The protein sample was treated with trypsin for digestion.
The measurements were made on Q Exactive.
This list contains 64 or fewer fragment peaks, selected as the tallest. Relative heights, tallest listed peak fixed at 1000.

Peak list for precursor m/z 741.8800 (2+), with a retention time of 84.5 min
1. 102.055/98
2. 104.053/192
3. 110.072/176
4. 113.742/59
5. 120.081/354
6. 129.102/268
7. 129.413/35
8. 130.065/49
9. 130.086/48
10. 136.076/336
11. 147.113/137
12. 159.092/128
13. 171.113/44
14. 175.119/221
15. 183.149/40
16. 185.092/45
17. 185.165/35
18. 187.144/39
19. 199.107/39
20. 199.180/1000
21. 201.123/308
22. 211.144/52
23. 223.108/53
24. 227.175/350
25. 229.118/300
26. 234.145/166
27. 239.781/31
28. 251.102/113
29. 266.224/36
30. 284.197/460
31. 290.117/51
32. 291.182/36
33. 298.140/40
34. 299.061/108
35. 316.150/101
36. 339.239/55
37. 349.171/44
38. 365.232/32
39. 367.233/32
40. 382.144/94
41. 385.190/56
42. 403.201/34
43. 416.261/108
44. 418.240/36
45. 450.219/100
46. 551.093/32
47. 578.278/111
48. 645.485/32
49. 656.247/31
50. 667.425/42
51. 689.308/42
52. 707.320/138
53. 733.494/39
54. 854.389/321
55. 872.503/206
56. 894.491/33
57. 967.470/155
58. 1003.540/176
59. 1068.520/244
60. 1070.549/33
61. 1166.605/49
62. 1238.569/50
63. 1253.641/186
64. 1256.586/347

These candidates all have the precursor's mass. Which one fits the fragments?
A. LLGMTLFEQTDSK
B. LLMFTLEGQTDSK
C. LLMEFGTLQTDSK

A
Matching the b and y ions to the spectrum gives 12 for A, 7 for B and 7 for C.

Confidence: almost certain, 99%
Identified fragments: 147.113 [y1], 234.145 [y2], 349.171 [y3], 450.219 [y4], 578.278 [y5], 707.320 [y6], 854.389 [y7], 967.470 [y8], 1068.520 [y9], 1256.586 [y11], 227.175 [b2], 284.197 [b3], 129.102 [y1-H2O], 130.086 [y1-NH3], 689.308 [y6-H2O], 1238.569 [y11-H2O], 199.180 [a2], 171.113 [internal LG], 290.117 [internal GMT], 403.201 [internal LGMT], 102.055 [imm E], 104.053 [imm M], 120.081 [imm F]